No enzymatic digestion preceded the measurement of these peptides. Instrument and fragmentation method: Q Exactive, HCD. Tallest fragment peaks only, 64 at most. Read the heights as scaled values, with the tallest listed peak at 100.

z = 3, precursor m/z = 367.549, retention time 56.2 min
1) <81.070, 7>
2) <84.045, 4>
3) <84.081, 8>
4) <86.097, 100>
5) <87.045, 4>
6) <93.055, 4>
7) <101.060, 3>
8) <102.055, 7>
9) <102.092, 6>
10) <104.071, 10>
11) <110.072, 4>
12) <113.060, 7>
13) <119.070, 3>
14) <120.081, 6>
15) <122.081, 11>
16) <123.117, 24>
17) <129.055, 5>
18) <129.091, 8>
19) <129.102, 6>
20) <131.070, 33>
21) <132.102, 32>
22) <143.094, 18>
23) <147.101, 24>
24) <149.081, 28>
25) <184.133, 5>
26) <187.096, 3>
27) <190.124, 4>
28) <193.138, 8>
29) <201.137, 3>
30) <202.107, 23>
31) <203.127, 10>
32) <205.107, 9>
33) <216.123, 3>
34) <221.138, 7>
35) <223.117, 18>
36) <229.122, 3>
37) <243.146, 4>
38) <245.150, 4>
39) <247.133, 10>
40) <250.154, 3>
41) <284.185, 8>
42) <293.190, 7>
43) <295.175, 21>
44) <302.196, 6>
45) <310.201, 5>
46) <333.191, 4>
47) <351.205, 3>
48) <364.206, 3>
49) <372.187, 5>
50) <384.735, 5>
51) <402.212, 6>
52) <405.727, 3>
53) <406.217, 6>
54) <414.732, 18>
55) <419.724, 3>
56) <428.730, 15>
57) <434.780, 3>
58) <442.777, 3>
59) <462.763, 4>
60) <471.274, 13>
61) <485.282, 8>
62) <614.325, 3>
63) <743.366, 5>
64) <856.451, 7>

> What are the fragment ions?
y1 +L 132.102, b4 485.282, b4^2+ 243.146, b5 +E 614.325, b6 +E 743.366, b6^2+ 372.187, b7 +L 856.451, b7^2+ 428.730, b7-H2O^2+ 419.724, imm. E-H2O 84.045, imm. K-NH3 84.081, imm. L/I 86.097, imm. E 102.055

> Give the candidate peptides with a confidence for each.
REKAEELLL, 99%

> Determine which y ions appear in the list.
y1.

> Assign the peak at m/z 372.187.
m/z 372.187 is assigned as b6^2+, that is, the first 6 residues (REKAEE), charge 2+.